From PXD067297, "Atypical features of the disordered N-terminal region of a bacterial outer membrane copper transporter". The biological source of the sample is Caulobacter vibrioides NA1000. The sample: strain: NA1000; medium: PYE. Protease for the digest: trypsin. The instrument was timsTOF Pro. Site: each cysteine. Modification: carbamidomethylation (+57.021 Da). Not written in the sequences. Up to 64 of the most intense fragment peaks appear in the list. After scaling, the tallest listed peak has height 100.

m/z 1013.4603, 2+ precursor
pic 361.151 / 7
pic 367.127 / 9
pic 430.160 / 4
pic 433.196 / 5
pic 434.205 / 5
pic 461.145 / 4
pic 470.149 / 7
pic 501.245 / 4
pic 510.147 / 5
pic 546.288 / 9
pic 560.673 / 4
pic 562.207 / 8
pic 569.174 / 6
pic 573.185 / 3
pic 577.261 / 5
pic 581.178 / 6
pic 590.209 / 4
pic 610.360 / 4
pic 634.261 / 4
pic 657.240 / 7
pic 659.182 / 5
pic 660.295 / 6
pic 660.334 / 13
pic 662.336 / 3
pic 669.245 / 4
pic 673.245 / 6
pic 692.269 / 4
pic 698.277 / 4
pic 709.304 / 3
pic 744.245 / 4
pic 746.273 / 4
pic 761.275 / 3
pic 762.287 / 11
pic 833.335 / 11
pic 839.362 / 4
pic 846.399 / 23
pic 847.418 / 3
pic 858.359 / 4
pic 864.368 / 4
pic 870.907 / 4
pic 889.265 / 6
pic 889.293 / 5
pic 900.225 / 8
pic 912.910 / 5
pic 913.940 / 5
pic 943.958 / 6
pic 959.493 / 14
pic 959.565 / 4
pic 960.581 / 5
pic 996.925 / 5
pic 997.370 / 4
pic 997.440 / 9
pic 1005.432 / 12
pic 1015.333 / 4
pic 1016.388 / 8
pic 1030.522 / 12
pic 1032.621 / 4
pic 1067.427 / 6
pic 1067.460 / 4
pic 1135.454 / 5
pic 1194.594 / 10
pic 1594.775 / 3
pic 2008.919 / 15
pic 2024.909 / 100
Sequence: SNSDGETAAYALWNLEER (very high, 99%)
Mods: none
Chemical formula: C86H128N24O33
Calculated monoisotopic mass: 2024.9076 Da
Mass error: -0.7 ppm
Intensity explained: 27%
Bond coverage: 10 of 17
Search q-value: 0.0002
Source protein: Large ribosomal subunit assembly factor BipA (bipA, A0A0H3C6J8)
Protein positions: 496-513
Taxon: Caulobacter vibrioides
Measured neutral mass: 2024.906 Da
Peak identities:
433.196,y3
546.288,y4
660.334,y5
846.399,y6
959.493,y7
1030.522,y8
912.910,y16^2
590.209,b6
762.287,b8
833.335,b9
1067.427,b11
573.185,b6-17
673.245,b7-18
562.207,a6